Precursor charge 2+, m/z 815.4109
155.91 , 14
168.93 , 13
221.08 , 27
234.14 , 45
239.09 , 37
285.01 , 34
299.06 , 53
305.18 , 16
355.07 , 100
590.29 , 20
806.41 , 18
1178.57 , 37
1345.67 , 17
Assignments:
* 234.14 = y2
* 305.18 = y3
* 1178.57 = b10
* 806.41 = prec-H2O 2+
Sequences that fit:
- ITDRELSAYEFASK | 0.60

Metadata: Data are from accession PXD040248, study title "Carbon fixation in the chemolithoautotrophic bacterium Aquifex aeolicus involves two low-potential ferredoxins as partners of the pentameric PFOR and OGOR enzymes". Source species: Aquifex aeolicus. Sample details: strain: VF5; material: cells; medium: SME mineral medium with H2/CO2 and thiosulfate; time: late exponential phase; extract: soluble fraction. The digesting enzyme was trypsin. Mass spectrometer Q Exactive, fragmentation HCD.